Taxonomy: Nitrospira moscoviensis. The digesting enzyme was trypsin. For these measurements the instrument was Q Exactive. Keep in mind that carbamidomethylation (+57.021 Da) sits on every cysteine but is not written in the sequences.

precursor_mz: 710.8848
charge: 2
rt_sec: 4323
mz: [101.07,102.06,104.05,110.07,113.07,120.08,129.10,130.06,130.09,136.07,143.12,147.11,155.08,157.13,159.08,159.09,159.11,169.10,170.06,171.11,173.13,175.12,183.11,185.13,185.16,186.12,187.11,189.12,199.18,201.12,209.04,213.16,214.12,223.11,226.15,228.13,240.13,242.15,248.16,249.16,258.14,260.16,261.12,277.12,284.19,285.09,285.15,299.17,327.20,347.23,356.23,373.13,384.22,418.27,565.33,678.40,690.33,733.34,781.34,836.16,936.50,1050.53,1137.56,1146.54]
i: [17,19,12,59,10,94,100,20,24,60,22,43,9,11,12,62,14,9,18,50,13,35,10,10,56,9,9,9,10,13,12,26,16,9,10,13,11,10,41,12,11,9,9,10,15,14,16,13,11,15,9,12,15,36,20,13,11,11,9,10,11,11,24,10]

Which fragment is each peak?
y1 +K: 147.11
y2 +T: 248.16
y3 +V: 347.23
y4 +A: 418.27
y5 +F: 565.33
y6 +L: 678.40
y8 +EE: 936.50
y9 +N: 1050.53
y10 +S: 1137.56
b2 +LG: 171.11
b3 +L: 284.19
y1-H2O: 129.10
y1-NH3: 130.09
a2: 143.12
internal-GLS-H2O: 240.13
internal-GLS: 258.14
internal-NEE: 373.13
imm(E): 102.06
imm(F): 120.08

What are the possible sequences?
* LGLSNEELFAVTK (confidence 99%)

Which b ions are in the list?
b2 and b3.

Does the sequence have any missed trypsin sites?
No missed sites.

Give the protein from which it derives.
Carbamoyl phosphate synthase large chain (carB, A0A0K2GFT3), residues 452 to 464.

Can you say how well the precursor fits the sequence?
Theoretical m/z 710.8877; mass error -4.1 ppm.